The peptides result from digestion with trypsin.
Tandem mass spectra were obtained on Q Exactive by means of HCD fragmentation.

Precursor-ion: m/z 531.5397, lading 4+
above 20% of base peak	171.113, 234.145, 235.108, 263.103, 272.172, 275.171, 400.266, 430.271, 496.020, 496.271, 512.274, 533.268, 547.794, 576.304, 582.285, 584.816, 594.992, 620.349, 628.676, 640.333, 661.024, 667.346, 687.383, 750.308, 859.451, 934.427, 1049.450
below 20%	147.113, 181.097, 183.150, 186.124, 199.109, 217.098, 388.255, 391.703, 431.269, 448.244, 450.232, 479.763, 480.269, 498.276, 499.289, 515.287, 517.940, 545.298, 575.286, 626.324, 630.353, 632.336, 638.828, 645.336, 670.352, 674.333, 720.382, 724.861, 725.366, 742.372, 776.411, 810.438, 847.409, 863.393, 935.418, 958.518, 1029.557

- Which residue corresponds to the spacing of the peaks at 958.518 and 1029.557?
  Here the gap is 71.039, a match for alanine (A) with its residue mass of 71.037.

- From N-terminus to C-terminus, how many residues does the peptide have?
  22 amino acid residues.

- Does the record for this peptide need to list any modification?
  The answer is no.

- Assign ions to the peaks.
  y1 147.113; y2 234.145; y4 430.271; y9++ 479.763; y9++ isotope 480.269; y20++++ 496.020; y20++++ isotope 496.271; y10++ 515.287; y5 545.298; b12++ 547.794; y18+++ 594.992; y12++ 620.349; y19+++ 628.676; y20+++ 661.024; b8-NH3 667.346; y6 674.333; y14++ 720.382; y8 859.451; y9 958.518; y10 1029.557

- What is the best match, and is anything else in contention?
  AAPTASGKAEPLAVGKEDPVSK (near certain, 99%)